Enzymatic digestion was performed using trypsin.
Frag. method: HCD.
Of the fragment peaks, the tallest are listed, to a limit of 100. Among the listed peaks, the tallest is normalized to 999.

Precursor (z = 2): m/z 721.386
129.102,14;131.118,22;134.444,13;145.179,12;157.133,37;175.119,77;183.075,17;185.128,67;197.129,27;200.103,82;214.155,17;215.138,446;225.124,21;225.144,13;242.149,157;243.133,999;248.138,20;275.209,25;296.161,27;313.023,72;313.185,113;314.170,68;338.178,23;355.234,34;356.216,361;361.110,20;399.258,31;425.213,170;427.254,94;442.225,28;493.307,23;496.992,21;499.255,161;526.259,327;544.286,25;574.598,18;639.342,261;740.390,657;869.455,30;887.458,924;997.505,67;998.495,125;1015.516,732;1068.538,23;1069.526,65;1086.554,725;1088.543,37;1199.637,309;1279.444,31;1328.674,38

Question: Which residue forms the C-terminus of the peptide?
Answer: Arginine, written R.

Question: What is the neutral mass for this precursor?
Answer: First m/z − 1.00728, then × 2: 1440.757 Da.

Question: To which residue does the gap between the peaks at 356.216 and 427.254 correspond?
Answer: The gap amounts to 71.038; the matching residue is alanine (A) at residue mass 71.037.

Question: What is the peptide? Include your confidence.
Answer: {"LQ[+0.9840]LAQFTITSYR": "almost certain"}

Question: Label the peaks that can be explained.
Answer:
- 157.133: internal LA-CO
- 175.119: y1
- 185.128: internal LA
- 200.103: internal AQ
- 215.138: a2
- 225.124: b2-H2O
- 243.133: b2
- 313.185: internal LAQ
- 314.170: internal Q[+0.9840]LA
- 338.178: y2
- 356.216: b3
- 399.258: a4
- 425.213: y3
- 427.254: b4
- 442.225: internal Q[+0.9840]LAQ
- 499.255: y8-H2O^2
- 526.259: y4
- 639.342: y5
- 740.390: y6
- 869.455: y7-H2O
- 887.458: y7
- 997.505: y8-H2O
- 998.495: y8-NH3
- 1015.516: y8
- 1068.538: y9-H2O
- 1069.526: y9-NH3
- 1086.554: y9
- 1199.637: y10
- 1328.674: y11